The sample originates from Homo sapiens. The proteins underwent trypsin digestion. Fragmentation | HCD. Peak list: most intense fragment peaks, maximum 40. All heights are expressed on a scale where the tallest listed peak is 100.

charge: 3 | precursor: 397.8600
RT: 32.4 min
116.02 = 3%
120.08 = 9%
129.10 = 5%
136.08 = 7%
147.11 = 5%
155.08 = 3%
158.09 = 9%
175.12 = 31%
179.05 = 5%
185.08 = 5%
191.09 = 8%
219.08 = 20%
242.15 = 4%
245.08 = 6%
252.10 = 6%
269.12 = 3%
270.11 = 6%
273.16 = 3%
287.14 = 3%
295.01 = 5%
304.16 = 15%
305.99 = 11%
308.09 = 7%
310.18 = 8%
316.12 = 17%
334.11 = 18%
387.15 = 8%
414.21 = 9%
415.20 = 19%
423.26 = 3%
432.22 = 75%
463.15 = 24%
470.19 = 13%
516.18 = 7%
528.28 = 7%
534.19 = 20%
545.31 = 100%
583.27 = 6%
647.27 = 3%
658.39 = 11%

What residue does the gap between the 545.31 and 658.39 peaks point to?
Observed 113.08, residue mass 113.08, matched to leucine or isoleucine (L/I).

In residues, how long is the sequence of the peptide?
The peptide is 10 residues long.

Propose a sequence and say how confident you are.
* M(ox)ADEAILQER 90%

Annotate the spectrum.
y1 = 175.12, y2 = 304.16, y3 = 432.22, y4 = 545.31, y4²⁺ = 273.16, y5 = 658.39, b2 = 219.08, b3 = 334.11, b4 = 463.15, b5 = 534.19, b6 = 647.27, y1-NH3 = 158.09, y2-NH3 = 287.14, y3-H2O = 414.21, y3-NH3 = 415.20, y4-NH3 = 528.28, b2-CH4SO = 155.08, b3-CH4SO = 270.11, b5-CH4SO = 470.19, b5-H2O = 516.18, b6-CH4SO = 583.27, a2 = 191.09, internal LQ = 242.15, internal DE = 245.08, internal ADE = 316.12, internal ADEA = 387.15

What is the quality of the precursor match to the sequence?
Computed m/z 397.8607, giving -1.6 ppm error.

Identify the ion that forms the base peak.
For m/z 545.31, the assignment is y4: the last 4 residues (LQER), charge 1+.

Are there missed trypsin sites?
There are none.